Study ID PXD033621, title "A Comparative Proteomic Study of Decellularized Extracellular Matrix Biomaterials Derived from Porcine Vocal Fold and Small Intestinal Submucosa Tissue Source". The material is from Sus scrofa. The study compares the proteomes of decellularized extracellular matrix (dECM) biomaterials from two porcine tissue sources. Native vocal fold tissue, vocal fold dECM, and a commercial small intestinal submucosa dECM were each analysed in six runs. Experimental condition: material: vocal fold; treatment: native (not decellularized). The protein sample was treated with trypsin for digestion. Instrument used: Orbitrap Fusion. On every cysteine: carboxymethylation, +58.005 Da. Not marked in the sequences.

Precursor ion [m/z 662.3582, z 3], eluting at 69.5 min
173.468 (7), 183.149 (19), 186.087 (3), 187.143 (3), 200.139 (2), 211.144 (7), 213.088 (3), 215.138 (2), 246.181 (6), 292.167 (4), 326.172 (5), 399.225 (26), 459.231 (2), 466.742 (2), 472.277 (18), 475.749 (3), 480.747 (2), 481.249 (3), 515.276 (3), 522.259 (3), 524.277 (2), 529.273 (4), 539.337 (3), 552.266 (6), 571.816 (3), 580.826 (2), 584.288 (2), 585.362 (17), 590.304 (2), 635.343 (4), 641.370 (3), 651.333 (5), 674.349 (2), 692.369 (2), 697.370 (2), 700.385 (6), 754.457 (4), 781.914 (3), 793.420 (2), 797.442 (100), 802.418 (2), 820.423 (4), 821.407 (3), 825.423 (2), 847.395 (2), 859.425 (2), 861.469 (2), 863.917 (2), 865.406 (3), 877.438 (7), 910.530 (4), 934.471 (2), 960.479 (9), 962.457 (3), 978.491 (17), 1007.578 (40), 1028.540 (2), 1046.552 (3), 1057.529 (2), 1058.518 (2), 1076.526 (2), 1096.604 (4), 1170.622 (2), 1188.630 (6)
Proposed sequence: YKETIGQGTPIPDLPEVK (99%)
Formula: C90H145N21O29
Calculated mass: 1984.0517 Da
Share of listed intensity explained: 81%
Backbone bonds with an ion: 13 of 17
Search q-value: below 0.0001
Measured neutral mass: 1984.053 Da
Peak labels: y2+ +VK at 246.181, y4+ +PE at 472.277, y5+ +L at 585.362, y6+ +D at 700.385, y7+ +P at 797.442, y7++ at 399.225, y8+ +I at 910.530, y9+ +P at 1007.578, b2+ +YK at 292.167, b4+ +ET at 522.259, b5+ +I at 635.343, b6+ +G at 692.369, b7+ +Q at 820.423, b8+ +G at 877.438, b9+ +T at 978.491, b11+ +PI at 1188.630, b6-H2O+ at 674.349, b7-H2O+ at 802.418, b8-H2O+ at 859.425, b9-H2O+ at 960.479, b9-H2O++ at 480.747, b10-H2O+ at 1057.529, b10-NH3+ at 1058.518, b10-H2O++ at 529.273, b11-H2O+ at 1170.622, internal-PI-CO at 183.149, internal-GQ at 186.087, internal-TI-CO at 187.143, internal-PI at 211.144, internal-PD at 213.088, internal-TI at 215.138, internal-IPD at 326.172, internal-PDLPE at 552.266, internal-PDLPEV at 651.333